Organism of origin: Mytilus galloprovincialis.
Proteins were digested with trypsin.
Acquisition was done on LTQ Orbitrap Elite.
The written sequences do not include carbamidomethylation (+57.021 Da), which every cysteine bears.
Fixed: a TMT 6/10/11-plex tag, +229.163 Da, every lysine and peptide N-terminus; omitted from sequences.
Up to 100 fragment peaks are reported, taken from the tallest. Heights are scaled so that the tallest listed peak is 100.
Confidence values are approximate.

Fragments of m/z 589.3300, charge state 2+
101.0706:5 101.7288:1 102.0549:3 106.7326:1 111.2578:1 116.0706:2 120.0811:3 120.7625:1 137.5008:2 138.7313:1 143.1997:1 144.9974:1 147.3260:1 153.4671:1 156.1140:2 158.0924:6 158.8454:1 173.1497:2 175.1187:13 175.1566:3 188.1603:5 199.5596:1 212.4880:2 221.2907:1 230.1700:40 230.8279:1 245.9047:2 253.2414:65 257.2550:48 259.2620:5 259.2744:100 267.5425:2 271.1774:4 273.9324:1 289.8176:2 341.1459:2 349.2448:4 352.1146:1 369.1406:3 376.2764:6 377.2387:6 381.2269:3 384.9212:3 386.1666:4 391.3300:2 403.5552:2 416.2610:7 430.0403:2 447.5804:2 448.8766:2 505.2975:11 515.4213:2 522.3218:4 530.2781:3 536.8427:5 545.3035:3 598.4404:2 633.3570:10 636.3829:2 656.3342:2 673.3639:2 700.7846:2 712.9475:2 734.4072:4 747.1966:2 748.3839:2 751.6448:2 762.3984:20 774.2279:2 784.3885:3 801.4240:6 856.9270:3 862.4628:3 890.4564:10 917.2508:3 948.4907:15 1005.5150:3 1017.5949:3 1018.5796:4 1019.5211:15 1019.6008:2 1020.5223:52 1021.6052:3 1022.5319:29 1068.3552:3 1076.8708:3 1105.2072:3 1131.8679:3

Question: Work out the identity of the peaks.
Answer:
m/z 175.1187: y1 +R
m/z 416.2610: y3 +QL
m/z 545.3035: y4 +E
m/z 673.3639: y5 +Q
m/z 801.4240: y6 +Q
m/z 377.2387: b1 +F
m/z 505.2975: b2 +Q
m/z 633.3570: b3 +Q
m/z 762.3984: b4 +E
m/z 890.4564: b5 +Q
m/z 158.0924: y1-NH3
m/z 271.1774: y2-NH3
m/z 656.3342: y5-NH3
m/z 784.3885: y6-NH3
m/z 349.2448: a1
m/z 734.4072: a4
m/z 862.4628: a5
m/z 101.0706: immonium Q
m/z 102.0549: immonium E
m/z 120.0811: immonium F
m/z 230.1700: whole tag

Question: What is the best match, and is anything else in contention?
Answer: FQQEQLR, 0.99